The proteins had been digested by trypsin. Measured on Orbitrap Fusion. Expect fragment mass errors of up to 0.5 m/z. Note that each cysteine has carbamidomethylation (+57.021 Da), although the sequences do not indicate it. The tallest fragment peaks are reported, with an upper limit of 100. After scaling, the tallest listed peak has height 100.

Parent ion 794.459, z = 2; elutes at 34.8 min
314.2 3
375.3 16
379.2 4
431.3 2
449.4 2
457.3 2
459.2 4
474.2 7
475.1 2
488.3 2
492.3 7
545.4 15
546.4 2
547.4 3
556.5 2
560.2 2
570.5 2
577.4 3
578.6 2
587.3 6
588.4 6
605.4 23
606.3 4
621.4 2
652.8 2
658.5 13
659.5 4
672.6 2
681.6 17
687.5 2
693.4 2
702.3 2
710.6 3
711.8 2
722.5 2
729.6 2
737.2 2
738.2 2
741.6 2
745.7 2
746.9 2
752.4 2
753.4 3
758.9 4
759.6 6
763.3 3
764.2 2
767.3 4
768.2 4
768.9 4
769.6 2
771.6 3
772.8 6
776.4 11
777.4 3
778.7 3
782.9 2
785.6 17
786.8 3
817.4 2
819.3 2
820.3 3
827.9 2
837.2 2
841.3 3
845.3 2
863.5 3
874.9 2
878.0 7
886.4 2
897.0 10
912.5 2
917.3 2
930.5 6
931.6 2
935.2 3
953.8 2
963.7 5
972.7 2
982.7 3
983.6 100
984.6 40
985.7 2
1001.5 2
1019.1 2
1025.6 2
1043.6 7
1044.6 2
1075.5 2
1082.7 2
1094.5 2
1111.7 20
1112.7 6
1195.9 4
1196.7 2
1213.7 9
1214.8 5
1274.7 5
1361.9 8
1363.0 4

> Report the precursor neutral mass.
In daltons, 1586.903, from (m/z − 1.00728) × 2.

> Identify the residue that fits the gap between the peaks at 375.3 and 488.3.
They sit 113.0 apart, and that matches leucine or isoleucine (L/I) (residue mass 113.1).

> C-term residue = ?
Arginine (R)

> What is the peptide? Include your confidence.
1. LLSYQPDIIGISLR | 99%

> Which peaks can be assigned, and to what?
314.2 b3+
375.3 y3+
488.3 y4+
492.3 y9++
545.4 y5+
546.4 y5+ 13C
556.5 y10++
577.4 a5+
605.4 b5+
606.3 b5+ 13C
658.5 y6+
659.5 y6+ 13C
681.6 y12++
771.6 y7+
785.6 parent-H2O++
912.5 b8-H2O+
930.5 b8+
931.6 b8+ 13C
983.6 y9+
984.6 y9+ 13C
1043.6 b9+
1044.6 b9+ 13C
1082.7 b10-H2O+
1111.7 y10+
1112.7 y10+ 13C
1213.7 b11+
1214.8 b11+ 13C
1274.7 y11+
1361.9 y12+
1363.0 y12+ 13C

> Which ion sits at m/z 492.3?
Peak m/z 492.3 -> y9++: the last 9 residues (PDIIGISLR), charge 2+.

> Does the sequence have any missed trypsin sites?
Count: 0.